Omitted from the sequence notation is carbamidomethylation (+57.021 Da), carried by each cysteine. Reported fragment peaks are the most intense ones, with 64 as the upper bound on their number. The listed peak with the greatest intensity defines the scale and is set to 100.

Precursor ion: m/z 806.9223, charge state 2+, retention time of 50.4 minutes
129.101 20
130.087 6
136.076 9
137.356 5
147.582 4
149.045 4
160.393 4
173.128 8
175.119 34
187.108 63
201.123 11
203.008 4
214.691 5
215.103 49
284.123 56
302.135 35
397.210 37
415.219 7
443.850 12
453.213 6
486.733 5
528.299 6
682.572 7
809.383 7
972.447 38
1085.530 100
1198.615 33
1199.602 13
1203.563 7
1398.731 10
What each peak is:
| m/z | ion |
|---|---|
| 136.08 | imm Y |
| 173.13 | int. SL-CO |
| 175.12 | y1 |
| 187.11 | a2 |
| 201.12 | int. SL |
| 215.10 | b2 |
| 284.12 | b3-H2O |
| 302.14 | b3 |
| 397.21 | b4-H2O |
| 415.22 | b4 |
| 453.21 | y3 |
| 486.73 | y7^2+ |
| 528.30 | b5 |
| 809.38 | y6 |
| 972.45 | y7 |
| 1085.53 | y8 |
| 1198.62 | y9 |
| 1398.73 | y11 |
Sequence: DVSLILYNNKYDR
Chance of being right: 99%
Formula: C72H113N19O23
Theoretical neutral mass: 1611.8257 Da
Error: +2.7 ppm
Intensity explained: 85%
Bonds covered: 8 of 12
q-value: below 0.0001
Neutral mass: 1611.830 Da
Order not fixed by the main ion series: D1-V2, N8-K10, Y11-D12

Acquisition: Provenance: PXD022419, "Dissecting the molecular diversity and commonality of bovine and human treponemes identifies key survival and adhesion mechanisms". Cleavage enzyme: trypsin. The instrument in this experiment was Q Exactive.